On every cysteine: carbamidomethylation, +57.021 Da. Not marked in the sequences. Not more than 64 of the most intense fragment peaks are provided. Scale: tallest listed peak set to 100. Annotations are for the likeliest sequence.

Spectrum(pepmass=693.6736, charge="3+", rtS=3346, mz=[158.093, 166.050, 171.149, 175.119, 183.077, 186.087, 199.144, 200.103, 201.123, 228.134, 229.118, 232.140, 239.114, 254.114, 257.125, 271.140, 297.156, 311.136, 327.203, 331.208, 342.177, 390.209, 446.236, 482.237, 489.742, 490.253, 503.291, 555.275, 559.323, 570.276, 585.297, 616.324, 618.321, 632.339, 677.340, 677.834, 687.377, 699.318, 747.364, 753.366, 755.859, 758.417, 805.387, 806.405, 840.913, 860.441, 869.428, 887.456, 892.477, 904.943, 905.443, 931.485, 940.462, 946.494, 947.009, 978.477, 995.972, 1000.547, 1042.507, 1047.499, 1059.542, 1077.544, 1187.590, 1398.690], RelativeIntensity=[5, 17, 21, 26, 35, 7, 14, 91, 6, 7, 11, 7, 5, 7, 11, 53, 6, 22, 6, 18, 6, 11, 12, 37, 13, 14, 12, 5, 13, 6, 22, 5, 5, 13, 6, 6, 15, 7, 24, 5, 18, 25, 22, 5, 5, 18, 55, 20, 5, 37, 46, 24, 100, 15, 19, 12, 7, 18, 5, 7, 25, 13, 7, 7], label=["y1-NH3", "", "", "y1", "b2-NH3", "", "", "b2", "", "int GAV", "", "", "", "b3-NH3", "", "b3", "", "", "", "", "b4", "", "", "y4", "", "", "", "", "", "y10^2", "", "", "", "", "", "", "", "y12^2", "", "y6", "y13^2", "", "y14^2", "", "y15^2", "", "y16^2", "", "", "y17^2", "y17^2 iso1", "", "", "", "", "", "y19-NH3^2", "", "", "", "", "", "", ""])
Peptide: AQAAGAVIEEGLTDRDYGSR
P(correct): 0.99
Mods: none
Chemical formula: C86H139N27O33
Error: -1.9 ppm
Share of listed intensity explained: 42%
Backbone bonds with an ion: 11 of 19
From protein: Glyoxalase/bleomycin resistance protein/dioxygenase (Pden_4520, A1BAP0)

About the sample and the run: Sample origin: Paracoccus denitrificans PD1222. Recorded for this sample: strain: PD1222; material: cells; time: mid-exponential phase; extract: SDS lysate, tryptic peptides (SP3). Proteolytic enzyme: trypsin. These spectra were measured on Q Exactive.